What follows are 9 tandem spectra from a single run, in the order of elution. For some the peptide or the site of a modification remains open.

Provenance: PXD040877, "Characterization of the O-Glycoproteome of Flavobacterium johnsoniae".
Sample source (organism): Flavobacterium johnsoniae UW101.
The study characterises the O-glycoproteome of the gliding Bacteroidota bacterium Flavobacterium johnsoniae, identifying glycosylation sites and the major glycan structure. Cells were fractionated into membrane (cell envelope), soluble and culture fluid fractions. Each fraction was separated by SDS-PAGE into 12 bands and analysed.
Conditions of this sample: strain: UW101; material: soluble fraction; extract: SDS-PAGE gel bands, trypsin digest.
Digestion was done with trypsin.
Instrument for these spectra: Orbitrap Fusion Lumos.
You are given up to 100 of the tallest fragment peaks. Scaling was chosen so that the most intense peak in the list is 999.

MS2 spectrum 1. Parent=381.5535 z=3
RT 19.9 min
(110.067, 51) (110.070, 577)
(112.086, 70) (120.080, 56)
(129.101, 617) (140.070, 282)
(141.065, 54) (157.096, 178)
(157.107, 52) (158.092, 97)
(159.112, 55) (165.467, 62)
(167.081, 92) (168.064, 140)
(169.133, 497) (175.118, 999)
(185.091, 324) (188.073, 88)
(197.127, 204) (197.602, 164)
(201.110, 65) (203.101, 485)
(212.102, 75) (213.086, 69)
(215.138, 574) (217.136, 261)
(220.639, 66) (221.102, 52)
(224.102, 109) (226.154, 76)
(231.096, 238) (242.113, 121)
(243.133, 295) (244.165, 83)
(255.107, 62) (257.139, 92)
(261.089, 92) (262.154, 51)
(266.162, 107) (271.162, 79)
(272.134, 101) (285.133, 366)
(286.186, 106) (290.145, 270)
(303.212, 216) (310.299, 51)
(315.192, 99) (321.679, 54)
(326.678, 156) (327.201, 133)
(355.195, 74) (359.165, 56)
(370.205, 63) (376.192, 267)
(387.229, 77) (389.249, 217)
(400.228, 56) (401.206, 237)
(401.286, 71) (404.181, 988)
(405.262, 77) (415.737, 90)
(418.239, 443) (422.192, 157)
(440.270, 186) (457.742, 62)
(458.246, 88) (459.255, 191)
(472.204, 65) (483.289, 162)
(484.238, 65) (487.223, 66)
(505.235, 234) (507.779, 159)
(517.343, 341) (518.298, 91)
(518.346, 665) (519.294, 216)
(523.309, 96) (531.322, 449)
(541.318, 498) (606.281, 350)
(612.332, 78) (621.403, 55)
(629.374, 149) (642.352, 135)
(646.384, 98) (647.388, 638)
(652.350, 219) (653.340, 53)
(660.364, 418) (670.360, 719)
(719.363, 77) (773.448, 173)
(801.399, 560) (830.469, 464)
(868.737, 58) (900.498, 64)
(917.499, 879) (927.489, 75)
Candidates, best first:
1) KPSGLELKDR - confident, 99%
Error: -6.0 ppm
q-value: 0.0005
Cleavage: one end was not made by the enzyme
Residues the ladder does not order: none
Interpreted peaks: y1 = 175.118, y2 = 290.145, y3 = 418.239, y4 = 531.322, y4^2+ = 266.162, y5 = 660.364, y6 = 773.448, y6^2+ = 387.229, y7 = 830.469, y7^2+ = 415.737, y8 = 917.499, y8^2+ = 459.255, y9^2+ = 507.779, b2 = 226.154, b3^2+ = 157.096, b4 = 370.205, b5 = 483.289, b6 = 612.332, y1-H2O = 157.107, y1-NH3 = 158.092, y2-H2O = 272.134, y3-H2O = 400.228, y3-NH3^2+ = 201.110, y5-H2O = 642.352, y5-H2O^2+ = 321.679, internal PSG-H2O = 224.102, internal PSG = 242.113, internal PSGL = 355.195, internal PSGLE = 484.238, imm R-NH3 = 112.086

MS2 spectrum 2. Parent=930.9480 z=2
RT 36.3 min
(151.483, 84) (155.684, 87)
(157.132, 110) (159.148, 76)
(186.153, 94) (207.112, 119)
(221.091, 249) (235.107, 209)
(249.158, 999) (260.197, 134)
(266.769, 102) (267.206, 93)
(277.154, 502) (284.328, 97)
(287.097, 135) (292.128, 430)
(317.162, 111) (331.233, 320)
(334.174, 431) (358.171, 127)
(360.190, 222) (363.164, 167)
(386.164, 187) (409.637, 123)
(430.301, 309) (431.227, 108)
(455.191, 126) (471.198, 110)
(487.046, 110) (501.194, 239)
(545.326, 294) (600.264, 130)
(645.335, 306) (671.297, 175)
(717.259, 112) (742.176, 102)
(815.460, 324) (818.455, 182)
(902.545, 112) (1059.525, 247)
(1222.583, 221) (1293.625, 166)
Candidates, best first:
1) YLGYAAYEN(deam)GNVDVAIK - fairly confident, 95%
Error: -6.8 ppm
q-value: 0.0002
Residues the ladder does not order: Y1-L2, Y4-A5, E8-N9, G10-V12, I16-K17
Interpreted peaks: y2 = 260.197, y3 = 331.233, y4 = 430.301, y5 = 545.326, y8 = 815.460, y10 = 1059.525, y11 = 1222.583, y12 = 1293.625, b2 = 277.154, b3 = 334.174, a2 = 249.158, internal YA-CO = 207.112, internal GY = 221.091, internal YA = 235.107, internal N(deam)GN = 287.097, internal GYA = 292.128, internal GYAA = 363.164, internal N(deam)GNV = 386.164

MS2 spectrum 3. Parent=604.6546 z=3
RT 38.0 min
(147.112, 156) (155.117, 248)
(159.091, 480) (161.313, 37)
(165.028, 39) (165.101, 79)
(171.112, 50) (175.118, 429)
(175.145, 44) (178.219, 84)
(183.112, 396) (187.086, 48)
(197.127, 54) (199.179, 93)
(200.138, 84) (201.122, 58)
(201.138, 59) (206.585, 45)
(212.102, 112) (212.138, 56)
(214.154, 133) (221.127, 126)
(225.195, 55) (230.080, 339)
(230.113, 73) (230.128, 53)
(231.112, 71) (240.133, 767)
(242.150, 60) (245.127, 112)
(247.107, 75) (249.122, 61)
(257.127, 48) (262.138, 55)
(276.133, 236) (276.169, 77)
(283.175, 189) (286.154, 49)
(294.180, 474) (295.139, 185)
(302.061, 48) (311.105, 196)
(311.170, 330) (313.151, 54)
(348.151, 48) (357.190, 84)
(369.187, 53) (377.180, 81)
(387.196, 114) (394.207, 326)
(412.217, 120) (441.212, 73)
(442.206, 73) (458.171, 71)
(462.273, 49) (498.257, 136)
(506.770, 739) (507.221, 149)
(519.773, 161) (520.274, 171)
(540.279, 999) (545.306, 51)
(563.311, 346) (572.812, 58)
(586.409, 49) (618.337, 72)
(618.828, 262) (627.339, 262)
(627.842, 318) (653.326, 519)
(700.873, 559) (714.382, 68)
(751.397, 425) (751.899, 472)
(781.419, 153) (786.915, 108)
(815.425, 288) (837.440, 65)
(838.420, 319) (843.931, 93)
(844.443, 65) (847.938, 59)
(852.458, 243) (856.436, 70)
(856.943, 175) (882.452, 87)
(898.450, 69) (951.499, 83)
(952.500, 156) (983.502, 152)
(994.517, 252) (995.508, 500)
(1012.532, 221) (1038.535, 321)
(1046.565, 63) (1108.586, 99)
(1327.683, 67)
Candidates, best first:
1) (+26)-VGGATFQIPMQIRPDR - fairly confident, 85%
Error: -5.1 ppm
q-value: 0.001
Residues the ladder does not order: P9-R13, P14-D15
Interpreted peaks: y1 = 175.118, y3 = 387.196, y8 = 1012.532, y8^2+ = 506.770, y9^2+ = 563.311, y10^2+ = 627.339, y11^2+ = 700.873, y12^2+ = 751.397, y13^2+ = 786.915, y14^2+ = 815.425, y15^2+ = 843.931, b2 = 183.112, b3 = 240.133, b4 = 311.170, b5 = 412.217, y3-H2O = 369.187, y7-NH3 = 898.450, y8-H2O = 994.517, y8-NH3 = 995.508, y8-NH3^2+ = 498.257, y9-NH3 = 1108.586, y10-H2O^2+ = 618.337, y10-NH3^2+ = 618.828, b2-H2O = 165.101, b5-H2O = 394.207, a2 = 155.117, a3 = 212.138, a4 = 283.175, internal GAT-H2O = 212.102, internal QI-CO = 214.154, internal TF-CO = 221.127, internal GAT = 230.113, internal TF-H2O = 231.112, internal QI = 242.150, internal TF = 249.122, internal FQ = 276.133, internal TFQ = 377.180, y10^2+ iso1 = 627.842, y12^2+ iso1 = 751.899

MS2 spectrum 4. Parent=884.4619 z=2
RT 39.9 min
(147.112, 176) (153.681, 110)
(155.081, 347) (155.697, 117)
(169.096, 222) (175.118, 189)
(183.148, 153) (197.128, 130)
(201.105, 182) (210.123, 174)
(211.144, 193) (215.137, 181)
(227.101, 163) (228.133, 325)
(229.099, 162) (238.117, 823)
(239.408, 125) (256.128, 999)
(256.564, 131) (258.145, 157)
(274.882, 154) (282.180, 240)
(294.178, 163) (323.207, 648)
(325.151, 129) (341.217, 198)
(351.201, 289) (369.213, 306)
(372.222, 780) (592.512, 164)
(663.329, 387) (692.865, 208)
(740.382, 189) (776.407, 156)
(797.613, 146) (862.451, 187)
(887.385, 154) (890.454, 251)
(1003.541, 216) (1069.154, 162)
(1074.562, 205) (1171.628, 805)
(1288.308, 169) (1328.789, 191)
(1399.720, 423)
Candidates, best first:
1) (+26)-AGTLPMPAININDSVTK - fairly confident, 85%
Error: -8.2 ppm
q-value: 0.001
Residues the ladder does not order: A1-G2, P5-M6, P7-A8, N12-T16
Interpreted peaks: y1 = 147.112, y6 = 663.329, y7 = 776.407, y8 = 890.454, y9 = 1003.541, y11 = 1171.628, y13 = 1399.720, b2 = 155.081, b3 = 256.128, b4 = 369.213, b3-H2O = 238.117, b4-H2O = 351.201, a3 = 228.133, a4 = 341.217, internal PA = 169.096, internal LP-CO = 183.148, internal TL-H2O = 197.128, internal PM-CO = 201.105, internal LP = 211.144, internal TL = 215.137, internal PM = 229.099, internal PAI = 282.180

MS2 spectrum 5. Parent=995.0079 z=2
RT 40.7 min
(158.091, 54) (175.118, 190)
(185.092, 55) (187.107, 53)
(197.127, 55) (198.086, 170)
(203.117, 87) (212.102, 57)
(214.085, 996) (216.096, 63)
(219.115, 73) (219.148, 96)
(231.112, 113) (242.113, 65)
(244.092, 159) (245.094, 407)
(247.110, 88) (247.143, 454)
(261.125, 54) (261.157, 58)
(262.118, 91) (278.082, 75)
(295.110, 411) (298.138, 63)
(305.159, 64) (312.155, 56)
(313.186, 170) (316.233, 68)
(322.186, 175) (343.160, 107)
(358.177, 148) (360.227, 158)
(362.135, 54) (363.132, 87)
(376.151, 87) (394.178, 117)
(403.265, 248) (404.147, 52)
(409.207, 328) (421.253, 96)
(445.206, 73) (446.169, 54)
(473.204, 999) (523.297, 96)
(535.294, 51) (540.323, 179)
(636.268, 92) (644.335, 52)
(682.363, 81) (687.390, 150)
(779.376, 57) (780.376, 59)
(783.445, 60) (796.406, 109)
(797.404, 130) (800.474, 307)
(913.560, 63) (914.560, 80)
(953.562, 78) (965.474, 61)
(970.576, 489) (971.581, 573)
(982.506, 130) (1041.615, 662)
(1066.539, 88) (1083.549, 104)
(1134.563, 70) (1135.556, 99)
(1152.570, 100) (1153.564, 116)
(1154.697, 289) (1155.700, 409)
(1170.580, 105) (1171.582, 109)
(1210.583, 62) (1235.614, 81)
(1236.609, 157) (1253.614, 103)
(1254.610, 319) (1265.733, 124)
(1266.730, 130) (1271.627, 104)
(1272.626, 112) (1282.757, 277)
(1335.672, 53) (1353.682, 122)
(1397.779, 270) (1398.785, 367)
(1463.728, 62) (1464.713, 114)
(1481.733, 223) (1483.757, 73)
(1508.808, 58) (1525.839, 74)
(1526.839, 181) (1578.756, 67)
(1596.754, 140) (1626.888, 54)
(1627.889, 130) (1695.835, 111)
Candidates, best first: unassigned

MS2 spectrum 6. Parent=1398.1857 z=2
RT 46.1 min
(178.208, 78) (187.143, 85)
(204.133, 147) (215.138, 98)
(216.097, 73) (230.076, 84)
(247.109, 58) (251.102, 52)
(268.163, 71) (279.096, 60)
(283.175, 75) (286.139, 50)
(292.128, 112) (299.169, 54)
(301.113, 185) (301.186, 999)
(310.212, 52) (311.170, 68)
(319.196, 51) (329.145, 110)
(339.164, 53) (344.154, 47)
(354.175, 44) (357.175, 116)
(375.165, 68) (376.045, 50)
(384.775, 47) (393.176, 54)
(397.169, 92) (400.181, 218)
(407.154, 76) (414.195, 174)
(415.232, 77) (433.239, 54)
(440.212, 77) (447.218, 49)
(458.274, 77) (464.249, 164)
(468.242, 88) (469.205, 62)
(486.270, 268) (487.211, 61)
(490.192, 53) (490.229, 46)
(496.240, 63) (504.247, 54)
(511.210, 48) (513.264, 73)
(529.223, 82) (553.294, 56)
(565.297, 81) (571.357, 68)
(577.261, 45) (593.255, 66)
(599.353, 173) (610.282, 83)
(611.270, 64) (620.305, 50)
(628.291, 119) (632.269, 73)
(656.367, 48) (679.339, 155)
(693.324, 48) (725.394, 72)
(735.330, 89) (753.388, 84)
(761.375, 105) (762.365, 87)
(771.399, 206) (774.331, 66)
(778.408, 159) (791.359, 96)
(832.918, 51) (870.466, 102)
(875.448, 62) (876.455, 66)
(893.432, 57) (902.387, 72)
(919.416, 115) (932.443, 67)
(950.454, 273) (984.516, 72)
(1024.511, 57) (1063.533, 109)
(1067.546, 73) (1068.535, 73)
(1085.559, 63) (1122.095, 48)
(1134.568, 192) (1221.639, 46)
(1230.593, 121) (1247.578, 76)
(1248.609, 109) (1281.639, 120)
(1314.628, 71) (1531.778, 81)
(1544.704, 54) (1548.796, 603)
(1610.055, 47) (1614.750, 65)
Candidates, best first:
1) VN(deam)NALDYQTNIPGIFAIGDVNTYPGK - tentative, 55%
2) VNN(deam)ALDYQTNIPGIFAIGDVNTYPGK - tentative, 40%
The doubt is over which residue is modified.
Interpreted peaks (best match): y2 = 204.133, y3 = 301.186, y4 = 464.249, y5 = 565.297, y6 = 679.339, y7 = 778.408, y8 = 893.432, y9 = 950.454, y10 = 1063.533, y11 = 1134.568, y12 = 1281.639, y15 = 1548.796, b3 = 329.145, b4 = 400.181, b5 = 513.264, b6 = 628.291, b7 = 791.359, b8 = 919.416, b11 = 1247.578, y3-H2O = 283.175, y4-NH3 = 447.218, y7-NH3 = 761.375, y9-H2O = 932.443, y15-NH3 = 1531.778, b5-NH3 = 496.240, b6-H2O = 610.282, b6-NH3 = 611.270, b7-NH3 = 774.331, b8-NH3 = 902.387, internal TN = 216.097, internal N(deam)N = 230.076, internal DY-CO = 251.102, internal IPG = 268.163, internal DY = 279.096, internal IGD = 286.139, internal YQ = 292.128, internal NAL = 299.169, internal N(deam)NA = 301.113, internal QTN = 344.154, internal AIGD = 357.175, internal YQT-H2O = 375.165, internal YQT = 393.176, internal DYQ = 407.154, internal N(deam)NAL = 414.195, internal PGIF = 415.232, internal PGIFA = 486.270, internal PGIFAI = 599.353

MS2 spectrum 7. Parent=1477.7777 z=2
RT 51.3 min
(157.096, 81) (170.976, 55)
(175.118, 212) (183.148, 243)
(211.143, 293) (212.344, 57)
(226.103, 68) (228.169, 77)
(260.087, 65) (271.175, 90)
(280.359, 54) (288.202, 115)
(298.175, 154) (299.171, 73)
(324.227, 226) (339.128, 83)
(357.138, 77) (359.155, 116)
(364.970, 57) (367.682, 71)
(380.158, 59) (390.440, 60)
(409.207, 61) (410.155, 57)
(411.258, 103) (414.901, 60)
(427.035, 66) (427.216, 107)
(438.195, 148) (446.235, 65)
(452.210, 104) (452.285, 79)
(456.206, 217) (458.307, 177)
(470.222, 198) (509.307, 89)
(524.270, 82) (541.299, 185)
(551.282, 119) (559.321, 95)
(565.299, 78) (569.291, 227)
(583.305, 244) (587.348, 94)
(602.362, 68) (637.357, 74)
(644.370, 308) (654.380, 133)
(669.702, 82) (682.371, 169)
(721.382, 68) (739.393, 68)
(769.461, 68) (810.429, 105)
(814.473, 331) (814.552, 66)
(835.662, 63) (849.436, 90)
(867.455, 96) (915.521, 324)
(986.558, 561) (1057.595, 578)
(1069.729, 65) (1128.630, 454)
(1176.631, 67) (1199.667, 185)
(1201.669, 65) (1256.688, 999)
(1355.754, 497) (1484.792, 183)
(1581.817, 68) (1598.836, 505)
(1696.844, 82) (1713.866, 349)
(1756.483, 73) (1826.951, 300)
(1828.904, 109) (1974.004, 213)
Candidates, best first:
1) VGDSPIIGAGLFLDNEVGAAAATGLGEAVIR as its M+1 isotope - confident, 99%
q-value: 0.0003
Residues the ladder does not order: V1-G2, D3-S4, G24-L25, A28-V29
Interpreted peaks: y1 = 175.118, y2 = 288.202, y4 = 458.307, y5 = 587.348, y6 = 644.370, y8 = 814.473, y9 = 915.521, y10 = 986.558, y11 = 1057.595, y12 = 1128.630, y13 = 1199.667, y14 = 1256.688, y15 = 1355.754, y16 = 1484.792, y17 = 1598.836, y18 = 1713.866, y19 = 1826.951, y20 = 1974.004, b2 = 157.096, b4 = 359.155, b5 = 456.206, b6 = 569.291, b7 = 682.371, b8 = 739.393, b9 = 810.429, b10 = 867.455, y2-NH3 = 271.175, y17-NH3 = 1581.817, y18-NH3 = 1696.844, b5-H2O = 438.195, b6-H2O = 551.282, b8-H2O = 721.382, b10-H2O = 849.436, a6 = 541.299, a7 = 654.380, internal PI-CO = 183.148, internal PI = 211.143, internal GDS = 260.087, internal SPI = 298.175, internal IGAG = 299.171, internal PII = 324.227, internal GDSP = 357.138, internal SPII = 411.258, internal PIIGA = 452.285, internal PIIGAG = 509.307

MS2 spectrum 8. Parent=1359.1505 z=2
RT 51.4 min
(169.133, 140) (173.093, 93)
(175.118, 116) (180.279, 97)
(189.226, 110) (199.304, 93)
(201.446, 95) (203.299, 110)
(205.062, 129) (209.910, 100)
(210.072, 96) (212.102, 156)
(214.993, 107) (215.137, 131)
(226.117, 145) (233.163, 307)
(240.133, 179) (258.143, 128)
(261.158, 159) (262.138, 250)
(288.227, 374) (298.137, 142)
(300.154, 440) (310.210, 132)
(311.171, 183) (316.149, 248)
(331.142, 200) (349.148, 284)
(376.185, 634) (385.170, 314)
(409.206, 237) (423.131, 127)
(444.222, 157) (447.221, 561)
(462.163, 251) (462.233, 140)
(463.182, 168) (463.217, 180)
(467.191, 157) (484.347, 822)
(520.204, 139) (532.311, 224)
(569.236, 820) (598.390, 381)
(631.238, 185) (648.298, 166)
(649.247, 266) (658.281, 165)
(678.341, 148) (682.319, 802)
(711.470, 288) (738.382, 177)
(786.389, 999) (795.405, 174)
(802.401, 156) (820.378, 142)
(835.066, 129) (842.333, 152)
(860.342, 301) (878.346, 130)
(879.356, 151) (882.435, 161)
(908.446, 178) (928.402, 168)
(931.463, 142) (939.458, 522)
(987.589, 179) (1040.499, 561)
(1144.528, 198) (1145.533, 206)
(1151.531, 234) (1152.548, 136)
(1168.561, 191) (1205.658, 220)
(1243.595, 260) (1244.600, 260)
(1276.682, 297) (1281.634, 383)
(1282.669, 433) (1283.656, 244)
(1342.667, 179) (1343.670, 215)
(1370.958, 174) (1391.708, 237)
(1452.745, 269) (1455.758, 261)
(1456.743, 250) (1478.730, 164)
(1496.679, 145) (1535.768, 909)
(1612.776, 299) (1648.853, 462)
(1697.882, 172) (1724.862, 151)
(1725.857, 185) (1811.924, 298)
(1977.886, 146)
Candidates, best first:
1) SDLM(ox)GEQTILC(cam)GLLQTGSILC(cam)FDK as its M+2 isotope - confident, 99%
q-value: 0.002
Residues the ladder does not order: S1-L3, Q7-T8, L10-L13, D23-K24
Interpreted peaks: y2 = 262.138, y3 = 409.206, y4 = 569.236, y5 = 682.319, y6 = 795.405, y7 = 882.435, y8 = 939.458, y9 = 1040.499, y10 = 1168.561, y11 = 1281.634, y15 = 1724.862, b3 = 316.149, b4 = 463.182, b5 = 520.204, b6 = 649.247, b8 = 878.346, y10-NH3 = 1151.531, b3-H2O = 298.137, b6-H2O = 631.238, b8-H2O = 860.342, internal GSI-H2O = 240.133, internal GSI = 258.143, internal LC(cam)G = 331.142, internal C(cam)FD = 423.131, internal ILC(cam)G = 444.222, internal M(ox)GEQ = 462.163, b8 iso1 = 879.356, y15 iso1 = 1725.857

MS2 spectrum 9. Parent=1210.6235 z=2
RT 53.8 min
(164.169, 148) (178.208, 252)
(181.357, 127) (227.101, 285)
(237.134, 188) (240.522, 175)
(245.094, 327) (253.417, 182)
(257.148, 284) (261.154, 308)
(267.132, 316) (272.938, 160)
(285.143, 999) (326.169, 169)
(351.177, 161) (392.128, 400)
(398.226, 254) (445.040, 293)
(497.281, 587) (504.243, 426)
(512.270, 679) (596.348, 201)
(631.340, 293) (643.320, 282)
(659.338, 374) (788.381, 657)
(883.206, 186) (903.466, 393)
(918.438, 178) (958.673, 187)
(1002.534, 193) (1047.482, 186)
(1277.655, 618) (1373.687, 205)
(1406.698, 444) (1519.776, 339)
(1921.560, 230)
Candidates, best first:
1) (ac)-IEIGGFEILEGAFVGSYVHVNK - fairly confident, 90%
Error: -4.1 ppm
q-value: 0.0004
Residues the ladder does not order: I1-E2, G11-F13, G15-Y17, H19-V20, N21-K22
Interpreted peaks: y2 = 261.154, y4 = 497.281, y5 = 596.348, y8 = 903.466, y9 = 1002.534, y12 = 1277.655, y13 = 1406.698, y14 = 1519.776, b2 = 285.143, b3 = 398.226, b5 = 512.270, b6 = 659.338, b7 = 788.381, b2-H2O = 267.132, a2 = 257.148, a6 = 631.340, internal VH = 237.134, internal HVN = 351.177